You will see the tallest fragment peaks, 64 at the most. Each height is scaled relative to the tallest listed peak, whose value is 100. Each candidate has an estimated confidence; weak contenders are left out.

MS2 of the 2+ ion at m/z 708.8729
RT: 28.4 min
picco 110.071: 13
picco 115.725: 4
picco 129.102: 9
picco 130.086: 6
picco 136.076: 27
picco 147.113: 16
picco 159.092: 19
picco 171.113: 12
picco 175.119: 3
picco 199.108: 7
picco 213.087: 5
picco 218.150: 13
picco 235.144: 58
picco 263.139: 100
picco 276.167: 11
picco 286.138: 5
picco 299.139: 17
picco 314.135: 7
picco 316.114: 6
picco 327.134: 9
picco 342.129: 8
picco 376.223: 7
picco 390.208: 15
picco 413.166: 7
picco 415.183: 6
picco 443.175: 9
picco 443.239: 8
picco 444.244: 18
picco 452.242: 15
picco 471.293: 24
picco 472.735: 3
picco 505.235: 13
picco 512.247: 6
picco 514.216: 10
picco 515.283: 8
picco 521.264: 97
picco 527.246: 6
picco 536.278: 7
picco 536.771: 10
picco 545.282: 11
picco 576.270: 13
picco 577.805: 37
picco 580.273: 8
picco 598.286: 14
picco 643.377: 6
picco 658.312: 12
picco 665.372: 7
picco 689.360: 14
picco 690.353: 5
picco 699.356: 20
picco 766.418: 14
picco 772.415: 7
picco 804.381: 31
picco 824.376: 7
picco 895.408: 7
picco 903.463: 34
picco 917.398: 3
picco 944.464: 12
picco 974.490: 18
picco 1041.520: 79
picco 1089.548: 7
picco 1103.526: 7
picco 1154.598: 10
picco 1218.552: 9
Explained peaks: 147.11 -> y1 +K, 218.15 -> y2 +A, 444.24 -> y4 +PE, 515.28 -> y5 +A, 643.38 -> y6 +K, 772.42 -> y7 +E, 944.46 -> y9 +GD, 472.74 -> y9++, 1041.52 -> y10 +P, 521.26 -> y10++, 1154.60 -> y11 +L, 577.81 -> y11++, 263.14 -> b2 +YV, 376.22 -> b3 +L, 129.10 -> y1-H2O, 130.09 -> y1-NH3, 235.14 -> a2, 527.25 -> int PGDEK, 598.29 -> int PGDEKA, 136.08 -> imm Y
Top candidate: YVLPGDEKAPEAK 99%
PTMs: none | Chemical formula: C64H101N15O21 | Calculated mass: 1415.7296 Da | Precursor mass error: +1.1 ppm | Intensity explained: 52% | Cleavages seen: 9 of 12 | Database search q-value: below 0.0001 | Source protein: NADH-quinone oxidoreductase chain 5 (nqo5, P29917) | Stretches of unproven order: Y1-V2, G5-D6, P10-E11

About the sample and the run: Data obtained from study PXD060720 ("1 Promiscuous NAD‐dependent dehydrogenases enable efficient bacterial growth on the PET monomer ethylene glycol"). Biological source: Paracoccus denitrificans SD1. Sample conditions: material: cells. Protease: trypsin. Data were collected with HCD fragmentation on Orbitrap Exploris 480.